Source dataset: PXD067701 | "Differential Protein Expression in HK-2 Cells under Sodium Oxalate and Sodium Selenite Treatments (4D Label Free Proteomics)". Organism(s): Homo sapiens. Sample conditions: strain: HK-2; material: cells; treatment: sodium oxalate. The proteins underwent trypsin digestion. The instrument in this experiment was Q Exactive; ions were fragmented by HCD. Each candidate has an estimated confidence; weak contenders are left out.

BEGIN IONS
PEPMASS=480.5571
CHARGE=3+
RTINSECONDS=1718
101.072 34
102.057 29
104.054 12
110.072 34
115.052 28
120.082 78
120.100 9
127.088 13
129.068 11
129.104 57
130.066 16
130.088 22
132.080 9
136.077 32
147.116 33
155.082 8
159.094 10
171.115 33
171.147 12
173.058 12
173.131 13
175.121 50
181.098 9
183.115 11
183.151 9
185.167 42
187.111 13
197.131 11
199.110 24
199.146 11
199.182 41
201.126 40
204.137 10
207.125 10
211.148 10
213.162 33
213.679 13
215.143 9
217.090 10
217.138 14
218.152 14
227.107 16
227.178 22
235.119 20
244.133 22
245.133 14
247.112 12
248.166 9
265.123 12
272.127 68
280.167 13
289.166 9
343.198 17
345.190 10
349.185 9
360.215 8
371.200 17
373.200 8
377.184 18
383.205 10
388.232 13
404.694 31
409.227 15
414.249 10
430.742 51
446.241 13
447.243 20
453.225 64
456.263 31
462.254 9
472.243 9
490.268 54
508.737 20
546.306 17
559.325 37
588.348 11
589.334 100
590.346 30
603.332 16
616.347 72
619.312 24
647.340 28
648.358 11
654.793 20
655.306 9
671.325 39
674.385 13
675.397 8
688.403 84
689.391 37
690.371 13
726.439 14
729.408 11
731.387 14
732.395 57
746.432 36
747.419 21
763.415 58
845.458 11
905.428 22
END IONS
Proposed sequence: GGQYEPHFDFSR - 0.99
PTMs: none | Error: +15.9 ppm | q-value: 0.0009 | Source protein: Prolyl 4-hydroxylase subunit alpha-2 (P4HA2, O15460) | Residues: 424-435 | Organism: Homo sapiens | Precursor neutral mass: 1438.649 Da | Peptide ends: one end was not made by the enzyme | Residues the ladder does not order: Q3-E5, F8-D9, F10-S11
Explained peaks:
101.07  imm(Q)
102.06  imm(E)
110.07  imm(H)
115.05  b2
120.08  imm(F)
136.08  imm(Y)
175.12  y1
245.13  y2-NH3
404.69  y6^2+
409.23  y3
453.23  y7^2+
508.74  y8-H2O^2+
654.79  y10-NH3^2+
671.33  y5
905.43  y7